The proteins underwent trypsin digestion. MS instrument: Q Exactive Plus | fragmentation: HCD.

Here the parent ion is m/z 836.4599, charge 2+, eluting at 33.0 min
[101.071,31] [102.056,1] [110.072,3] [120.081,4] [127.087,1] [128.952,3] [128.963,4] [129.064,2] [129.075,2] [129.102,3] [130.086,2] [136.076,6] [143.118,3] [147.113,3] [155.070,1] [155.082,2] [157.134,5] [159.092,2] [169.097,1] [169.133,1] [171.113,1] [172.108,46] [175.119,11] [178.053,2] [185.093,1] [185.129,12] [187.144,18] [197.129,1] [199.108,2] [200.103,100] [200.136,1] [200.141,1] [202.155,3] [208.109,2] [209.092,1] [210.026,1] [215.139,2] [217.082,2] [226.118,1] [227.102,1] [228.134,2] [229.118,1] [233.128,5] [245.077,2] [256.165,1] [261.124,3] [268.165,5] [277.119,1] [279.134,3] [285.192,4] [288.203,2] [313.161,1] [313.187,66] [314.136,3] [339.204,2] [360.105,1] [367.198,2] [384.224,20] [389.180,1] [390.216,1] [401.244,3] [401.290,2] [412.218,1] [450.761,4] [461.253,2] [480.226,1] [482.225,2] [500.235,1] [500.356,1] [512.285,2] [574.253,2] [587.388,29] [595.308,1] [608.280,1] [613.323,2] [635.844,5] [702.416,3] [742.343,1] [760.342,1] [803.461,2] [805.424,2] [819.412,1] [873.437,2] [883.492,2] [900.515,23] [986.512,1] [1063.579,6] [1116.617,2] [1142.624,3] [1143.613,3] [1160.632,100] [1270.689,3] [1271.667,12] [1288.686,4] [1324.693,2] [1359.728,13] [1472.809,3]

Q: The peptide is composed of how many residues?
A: The peptide has 15 residues.

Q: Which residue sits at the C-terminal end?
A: R (arginine).

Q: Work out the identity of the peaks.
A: 1160.63 y10 | 200.10 b2 | 313.19 b3 | 172.11 a2 | 101.07 a1 | 587.39 y5 | 900.52 y8 | 384.22 b4 | 1359.73 y12 | 1271.67 y11-NH3 | 185.13 internal AL | 175.12 y1 | 1063.58 y9 | 136.08 Y immonium | 157.13 internal AL-CO | 635.84 y11-H2O++ | 233.13 internal PY-CO | 1288.69 y11 | 450.76 y8++ | 285.19 a3 | 1472.81 y13 | 1143.61 y10-NH3 | 1270.69 y11-H2O | 261.12 internal PY | 314.14 internal PTD | 702.42 y6 | 1142.62 y10-H2O | 613.32 internal PTDSVL | 288.20 y2 | 803.46 y7 | 217.08 internal TD | 883.49 y8-NH3 | 512.29 b5 | 574.25 internal PYPTD | 129.06 b1 | 401.29 y3 | 199.11 internal PT | 256.17 internal ALA | 389.18 internal QPY | 500.36 y4 | 500.24 internal PTDSV | 226.12 internal QP | 171.11 internal PT-CO

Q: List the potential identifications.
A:
1) (cam)-AALAQPYPTDSVLLR (90%)

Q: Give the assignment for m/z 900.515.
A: What appears at m/z 900.515 is y8, namely the last 8 residues (PTDSVLLR), charge 1+.

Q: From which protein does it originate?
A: Uncharacterized protein (A1356_09005, A0A291IE17, Methylomonas koyamae), residues 134 to 148.

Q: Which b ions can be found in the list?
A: b1, b2, b3, b4 and b5.